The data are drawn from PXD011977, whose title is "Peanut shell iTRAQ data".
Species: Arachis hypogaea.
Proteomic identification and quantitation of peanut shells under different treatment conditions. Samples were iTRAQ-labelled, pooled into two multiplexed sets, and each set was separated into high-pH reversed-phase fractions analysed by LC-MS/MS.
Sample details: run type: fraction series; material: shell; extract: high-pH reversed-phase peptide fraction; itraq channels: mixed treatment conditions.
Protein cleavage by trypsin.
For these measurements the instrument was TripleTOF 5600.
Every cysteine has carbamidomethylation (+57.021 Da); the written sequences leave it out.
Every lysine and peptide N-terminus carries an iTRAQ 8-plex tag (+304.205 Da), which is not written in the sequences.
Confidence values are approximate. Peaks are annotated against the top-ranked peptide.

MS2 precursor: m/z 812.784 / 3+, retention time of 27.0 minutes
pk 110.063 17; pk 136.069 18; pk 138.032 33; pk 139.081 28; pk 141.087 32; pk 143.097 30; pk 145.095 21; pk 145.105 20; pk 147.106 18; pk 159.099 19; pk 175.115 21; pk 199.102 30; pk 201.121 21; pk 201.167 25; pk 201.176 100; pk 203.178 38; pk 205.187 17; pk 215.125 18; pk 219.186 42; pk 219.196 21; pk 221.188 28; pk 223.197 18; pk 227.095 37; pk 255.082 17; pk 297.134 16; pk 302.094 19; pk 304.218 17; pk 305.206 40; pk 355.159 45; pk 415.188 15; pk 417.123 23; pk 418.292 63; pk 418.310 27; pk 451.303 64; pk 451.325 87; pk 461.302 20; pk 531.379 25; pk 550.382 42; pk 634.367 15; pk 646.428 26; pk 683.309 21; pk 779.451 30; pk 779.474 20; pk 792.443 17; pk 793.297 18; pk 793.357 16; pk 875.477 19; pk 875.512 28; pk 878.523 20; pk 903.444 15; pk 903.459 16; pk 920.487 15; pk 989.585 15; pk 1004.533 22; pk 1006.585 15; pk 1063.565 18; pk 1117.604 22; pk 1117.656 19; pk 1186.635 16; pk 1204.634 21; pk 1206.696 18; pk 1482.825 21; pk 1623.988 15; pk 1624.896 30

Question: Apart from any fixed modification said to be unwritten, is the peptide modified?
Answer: Nope.

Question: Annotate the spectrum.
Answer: 355.159 -> internal-PEQ, 418.292 -> b1, 451.325 -> y1, 531.379 -> b2, 550.382 -> y2, 779.451 -> y4, 875.477 -> b5, 878.523 -> y5, 1004.533 -> b6, 1006.585 -> y6, 1117.604 -> b7, 1186.635 -> b8-H2O, 1204.634 -> b8

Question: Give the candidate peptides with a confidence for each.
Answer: LLDNDELSPEQVNDVK
Confidence in the match: almost certain

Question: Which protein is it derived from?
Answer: CCR4-NOT transcription complex subunit (Ahy_A06g029283, A0A445CT03), residues 191 to 206 (shared; other genes: 3).

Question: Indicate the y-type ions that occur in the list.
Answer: y1, y2, y4, y5 and y6.